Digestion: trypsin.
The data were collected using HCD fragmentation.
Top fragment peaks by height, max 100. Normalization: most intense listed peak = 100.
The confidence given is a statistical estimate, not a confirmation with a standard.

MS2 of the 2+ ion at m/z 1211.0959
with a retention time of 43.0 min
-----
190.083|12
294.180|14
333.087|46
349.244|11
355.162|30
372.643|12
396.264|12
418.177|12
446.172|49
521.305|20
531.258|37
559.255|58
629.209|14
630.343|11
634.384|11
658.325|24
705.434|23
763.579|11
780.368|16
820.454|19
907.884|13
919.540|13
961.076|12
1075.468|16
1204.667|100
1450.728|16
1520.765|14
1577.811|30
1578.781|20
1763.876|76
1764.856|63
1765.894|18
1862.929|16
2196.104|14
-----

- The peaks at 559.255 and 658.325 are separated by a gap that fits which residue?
  The residue mass of valine (V) is 99.068, which matches the gap of 99.070.

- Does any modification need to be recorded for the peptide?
  Yes. Modification entry: deamidation on N1 and carbamidomethylation on C3.

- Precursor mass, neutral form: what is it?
  2420.177 Da; that is (m/z − 1.00728) times 2.

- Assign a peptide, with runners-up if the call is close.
  N(deam)GC(cam)ILVGEGANMPSTVDAINLFK
Conf.: 0.98

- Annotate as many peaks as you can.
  {"294.180": "y2", "521.305": "y4", "634.384": "y5", "705.434": "y6", "820.454": "y7", "919.540": "y8", "1204.667": "y11", "1520.765": "y14", "1577.811": "y15", "1763.876": "y17", "1862.929": "y18", "333.087": "b3", "446.172": "b4", "559.255": "b5", "658.325": "b6", "418.177": "a4", "531.258": "a5"}

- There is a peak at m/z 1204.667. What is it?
  Ion y11 is the peak at m/z 1204.667: the last 11 residues (PSTVDAINLFK), charge 1+.

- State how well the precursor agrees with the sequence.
  Theoretical m/z 1211.0931; mass error +2.3 ppm.

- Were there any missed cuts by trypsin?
  Zero.

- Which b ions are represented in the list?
  b3, b4, b5 and b6.